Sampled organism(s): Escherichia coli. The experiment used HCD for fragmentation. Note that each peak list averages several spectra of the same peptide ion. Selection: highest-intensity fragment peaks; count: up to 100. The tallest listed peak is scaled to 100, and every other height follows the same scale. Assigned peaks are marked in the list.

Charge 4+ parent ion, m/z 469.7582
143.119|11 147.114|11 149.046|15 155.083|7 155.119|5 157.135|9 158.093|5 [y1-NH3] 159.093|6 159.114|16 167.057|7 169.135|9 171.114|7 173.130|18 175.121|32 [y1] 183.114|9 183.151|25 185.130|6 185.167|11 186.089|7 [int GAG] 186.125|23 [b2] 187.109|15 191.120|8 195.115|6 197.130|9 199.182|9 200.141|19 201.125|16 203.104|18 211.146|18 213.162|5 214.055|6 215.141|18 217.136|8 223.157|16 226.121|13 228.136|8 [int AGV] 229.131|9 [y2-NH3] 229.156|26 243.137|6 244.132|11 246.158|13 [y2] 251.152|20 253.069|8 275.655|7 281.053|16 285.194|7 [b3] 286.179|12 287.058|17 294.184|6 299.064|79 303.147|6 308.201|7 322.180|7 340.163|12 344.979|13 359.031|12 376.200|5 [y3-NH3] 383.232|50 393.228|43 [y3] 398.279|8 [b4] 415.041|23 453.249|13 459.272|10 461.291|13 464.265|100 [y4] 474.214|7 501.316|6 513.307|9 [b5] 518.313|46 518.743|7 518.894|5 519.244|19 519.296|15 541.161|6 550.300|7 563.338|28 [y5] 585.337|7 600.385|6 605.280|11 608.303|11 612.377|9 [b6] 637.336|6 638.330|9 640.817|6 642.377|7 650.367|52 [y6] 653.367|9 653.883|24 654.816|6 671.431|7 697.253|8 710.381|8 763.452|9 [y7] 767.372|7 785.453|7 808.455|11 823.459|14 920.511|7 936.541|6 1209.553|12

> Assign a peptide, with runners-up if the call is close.
1. GKVLDVGC(+57.02)GAGVLSVAFAR - confident

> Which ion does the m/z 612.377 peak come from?
Assignment for m/z 612.377: b6, i.e. the first 6 residues (GKVLDV), charge 1+.

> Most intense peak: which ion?
The signal at m/z 464.265 corresponds to y4, namely the last 4 residues (AFAR), charge 1+.

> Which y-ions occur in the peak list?
y1, y2, y3, y4, y5, y6 and y7.

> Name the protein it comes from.
Ribosomal RNA small subunit methyltransferase C (rsmC, P39406), residues 198 to 216.